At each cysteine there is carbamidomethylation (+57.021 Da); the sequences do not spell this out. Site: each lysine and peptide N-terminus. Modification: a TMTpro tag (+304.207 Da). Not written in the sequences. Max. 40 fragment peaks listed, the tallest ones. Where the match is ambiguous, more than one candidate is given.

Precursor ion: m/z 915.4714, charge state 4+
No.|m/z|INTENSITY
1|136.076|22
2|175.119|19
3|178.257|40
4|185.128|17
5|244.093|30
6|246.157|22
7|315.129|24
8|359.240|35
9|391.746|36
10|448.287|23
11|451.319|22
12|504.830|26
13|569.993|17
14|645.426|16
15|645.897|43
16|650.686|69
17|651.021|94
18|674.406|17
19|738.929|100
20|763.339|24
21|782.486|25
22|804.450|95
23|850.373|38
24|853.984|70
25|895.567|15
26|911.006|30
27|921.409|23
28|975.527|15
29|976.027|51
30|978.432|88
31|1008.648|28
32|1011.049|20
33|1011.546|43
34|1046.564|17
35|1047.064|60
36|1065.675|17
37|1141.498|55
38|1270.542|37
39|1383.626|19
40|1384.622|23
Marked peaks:
175.119,y1 +R
246.157,y2 +A
359.240,y3 +I
763.339,y6 +CED
850.373,y7 +S
921.409,y8 +A
978.432,y9 +G
1141.498,y10 +Y
1270.542,y11 +E
1383.626,y12 +L
645.426,b4
782.486,b5 +H
391.746,b5^2+
895.567,b6 +I
448.287,b6^2+
1008.648,b7 +L
504.830,b7^2+
1065.675,b8 +G
645.897,b11^2+ +PGA
674.406,b12^2+ +G
738.929,b13^2+ +E
804.450,b14^2+ +M
853.984,b15^2+ +V
911.006,b16^2+ +N
975.527,b17^2+ +E
1011.049,b18^2+ +A
1046.564,b19^2+ +A
185.128,internal-AL
244.093,internal-NE
315.129,internal-NEA
136.076,imm Y
1011.546,b18^2+ 13C
1384.622,y12 13C
What it could be:
- VLGAHILGPGAGEMVNEAALALEYGASCEDIAR (99%)
PTMs: only the fixed ones; Calculated mass: 3657.8456 Da; Intensity explained: 76%; Bonds covered: 24 of 32; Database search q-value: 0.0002; Protein: Dihydrolipoyl dehydrogenase, mitochondrial (Dld, O08749); Protein's organism: Mus musculus; Order not shown by the fragments: V1-A4, P9-A11, L20-A21, C28-D30

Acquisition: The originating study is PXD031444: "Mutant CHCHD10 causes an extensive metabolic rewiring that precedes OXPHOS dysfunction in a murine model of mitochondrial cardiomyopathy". Origin (species): Mus musculus. The sample: material: heart. The peptides come from proteins digested with trypsin. Instrument: Orbitrap Fusion Lumos (fragmentation by HCD).